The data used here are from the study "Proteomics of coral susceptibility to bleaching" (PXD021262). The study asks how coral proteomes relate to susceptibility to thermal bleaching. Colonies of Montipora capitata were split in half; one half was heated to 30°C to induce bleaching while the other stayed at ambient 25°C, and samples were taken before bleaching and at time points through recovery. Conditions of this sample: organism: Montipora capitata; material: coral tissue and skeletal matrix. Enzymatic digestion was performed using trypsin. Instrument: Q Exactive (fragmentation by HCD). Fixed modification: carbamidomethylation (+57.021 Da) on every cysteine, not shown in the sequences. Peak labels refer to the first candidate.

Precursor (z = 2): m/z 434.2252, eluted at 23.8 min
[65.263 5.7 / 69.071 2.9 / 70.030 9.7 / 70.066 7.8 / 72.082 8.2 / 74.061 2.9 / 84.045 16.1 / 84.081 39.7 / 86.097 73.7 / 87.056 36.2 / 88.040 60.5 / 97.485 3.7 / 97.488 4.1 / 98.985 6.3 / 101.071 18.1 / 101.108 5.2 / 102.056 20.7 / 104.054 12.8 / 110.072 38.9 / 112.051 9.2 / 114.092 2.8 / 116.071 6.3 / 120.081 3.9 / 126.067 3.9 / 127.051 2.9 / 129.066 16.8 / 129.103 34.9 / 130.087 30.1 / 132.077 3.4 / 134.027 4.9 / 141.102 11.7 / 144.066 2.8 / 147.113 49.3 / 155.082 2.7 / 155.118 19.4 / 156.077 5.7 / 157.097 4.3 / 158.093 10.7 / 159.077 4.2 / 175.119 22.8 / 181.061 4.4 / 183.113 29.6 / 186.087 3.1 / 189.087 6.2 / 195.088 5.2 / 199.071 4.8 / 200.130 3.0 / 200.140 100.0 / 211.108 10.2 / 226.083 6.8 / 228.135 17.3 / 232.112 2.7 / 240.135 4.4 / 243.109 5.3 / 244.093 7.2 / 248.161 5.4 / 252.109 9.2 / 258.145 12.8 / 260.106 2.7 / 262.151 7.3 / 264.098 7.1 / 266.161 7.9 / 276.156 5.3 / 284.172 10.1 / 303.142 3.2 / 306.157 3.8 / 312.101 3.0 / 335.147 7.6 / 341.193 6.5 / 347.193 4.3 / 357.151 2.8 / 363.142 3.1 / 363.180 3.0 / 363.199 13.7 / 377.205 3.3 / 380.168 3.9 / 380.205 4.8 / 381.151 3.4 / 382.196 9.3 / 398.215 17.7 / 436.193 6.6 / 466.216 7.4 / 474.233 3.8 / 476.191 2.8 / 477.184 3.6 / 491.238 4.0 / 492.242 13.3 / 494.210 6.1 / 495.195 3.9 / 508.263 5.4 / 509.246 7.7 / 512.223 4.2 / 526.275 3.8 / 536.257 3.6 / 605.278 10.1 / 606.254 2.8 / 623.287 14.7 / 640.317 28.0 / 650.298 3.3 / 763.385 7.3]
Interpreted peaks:
- 147.113: y(1) +K
- 284.172: y(2) +H
- 341.193: y(3) +G
- 398.215: y(4) +G
- 526.275: y(5) +Q
- 640.317: y(6) +N
- 377.205: y(7) 2+ +L
- 228.135: b(2) +NL
- 129.103: y(1)-H2O
- 130.087: y(1)-NH3
- 266.161: y(2)-H2O
- 380.205: y(4)-H2O
- 623.287: y(6)-NH3
- 211.108: b(2)-NH3
- 509.246: b(5)-H2O
- 87.056: a(1)
- 200.140: a(2)
- 243.109: QGG internal
- 252.109: GGH internal
- 357.151: NQGG internal
- 380.168: QGGH internal
- 84.045: imm(Q-NH3)
- 84.081: imm(K-NH3)
- 86.097: imm(L/I)
- 101.071: imm(Q)
- 101.108: imm(K)
- 110.072: imm(H)
Top hit: NLNQGGHK (prob. 95%)
Elemental formula: C35H58N14O12; Calculated mass: 866.4359 Da; Share of listed intensity explained: 52%; Observed mass: 866.436 Da